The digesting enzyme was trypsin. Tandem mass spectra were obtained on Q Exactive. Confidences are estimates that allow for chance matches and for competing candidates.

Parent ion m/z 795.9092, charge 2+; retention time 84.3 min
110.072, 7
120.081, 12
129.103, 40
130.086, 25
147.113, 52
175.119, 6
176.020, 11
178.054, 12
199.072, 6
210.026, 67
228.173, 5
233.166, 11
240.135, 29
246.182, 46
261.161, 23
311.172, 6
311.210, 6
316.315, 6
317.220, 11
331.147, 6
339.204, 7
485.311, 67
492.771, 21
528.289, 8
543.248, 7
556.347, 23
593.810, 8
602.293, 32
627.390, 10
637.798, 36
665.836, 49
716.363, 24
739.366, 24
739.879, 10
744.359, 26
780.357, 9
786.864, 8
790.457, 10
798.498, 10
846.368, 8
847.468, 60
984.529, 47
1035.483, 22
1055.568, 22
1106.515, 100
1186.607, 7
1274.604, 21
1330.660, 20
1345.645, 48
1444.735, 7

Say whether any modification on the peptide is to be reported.
No, none to report.

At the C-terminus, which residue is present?
K (lysine).

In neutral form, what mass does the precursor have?
1589.804 Da, found by subtracting 1.00728 from the m/z and multiplying the difference by 2.

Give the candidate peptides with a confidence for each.
#1 LFGSMAHGYAAPAAVK (almost certain, 99%)

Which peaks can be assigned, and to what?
[(110.07, "imm(H)"), (120.08, "imm(F)"), (129.10, "y1-H2O"), (130.09, "y1-NH3"), (147.11, "y1"), (228.17, "y2-H2O"), (233.17, "a2"), (240.14, "internal-AAP"), (246.18, "y2"), (261.16, "b2"), (311.17, "internal-AAPA"), (317.22, "y3"), (339.20, "internal-PAAV"), (485.31, "y5"), (492.77, "y10^2+"), (528.29, "y11^2+"), (556.35, "y6"), (593.81, "y12^2+"), (602.29, "b12^2+"), (627.39, "y7"), (637.80, "b13^2+"), (665.84, "y14^2+"), (716.36, "a7"), (739.37, "y15^2+"), (744.36, "b7"), (790.46, "y8"), (847.47, "y9"), (984.53, "y10"), (1035.48, "b10"), (1055.57, "y11"), (1106.52, "b11"), (1186.61, "y12"), (1274.60, "b13"), (1330.66, "y14"), (1345.65, "b14"), (1444.74, "b15")]